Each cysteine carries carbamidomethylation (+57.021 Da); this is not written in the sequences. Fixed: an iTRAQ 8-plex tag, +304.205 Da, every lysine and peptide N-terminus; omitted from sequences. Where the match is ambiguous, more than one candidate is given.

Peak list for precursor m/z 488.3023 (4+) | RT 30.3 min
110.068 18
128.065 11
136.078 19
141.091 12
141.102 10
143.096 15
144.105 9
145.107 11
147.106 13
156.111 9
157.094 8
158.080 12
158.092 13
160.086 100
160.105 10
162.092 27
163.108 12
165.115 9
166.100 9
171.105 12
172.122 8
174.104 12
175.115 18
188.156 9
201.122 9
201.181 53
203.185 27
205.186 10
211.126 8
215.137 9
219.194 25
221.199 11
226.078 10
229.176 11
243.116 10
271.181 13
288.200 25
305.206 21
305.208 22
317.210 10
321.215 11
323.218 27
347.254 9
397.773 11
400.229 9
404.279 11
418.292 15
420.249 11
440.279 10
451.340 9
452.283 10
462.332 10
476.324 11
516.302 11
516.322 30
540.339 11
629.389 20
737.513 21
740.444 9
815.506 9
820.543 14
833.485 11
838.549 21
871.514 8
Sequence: KTLQNQLVELR (confidence 99%)
Mods: only the fixed ones
Chemical formula: C72[13C]14H152N24[15N]2O24
Theoretical neutral mass: 1949.1883 Da
Cleavages seen: 7 of 10
Protein's organism: Mus musculus
Precursor neutral mass: 1949.180 Da
Order taken from the database: N5-Q6, V8-E9, L10-R11
Annotated peaks:
158.092: y1-NH3
271.181: y2-NH3
288.200: y2
476.324: b3(2+)
516.322: y4
629.389: y5
737.513: b1
740.444: y6-NH3
820.543: b2-H2O
838.549: b2
871.514: y7

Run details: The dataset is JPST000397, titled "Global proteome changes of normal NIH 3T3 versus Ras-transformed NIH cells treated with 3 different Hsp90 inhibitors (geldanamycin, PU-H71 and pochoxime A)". Species of origin: Mus musculus. The sample: material: cultured fibroblast cells; time: 24 h treatment; medium: DMEM with 10% fetal bovine serum; mixed in run: normal NIH-3T3 and Ras-transformed NIH-3T3 cells treated with vehicle (DMSO), geldanamycin, PU-H71 or pochoxime A. Proteins were proteolysed with trypsin. Data acquired on TripleTOF 5600.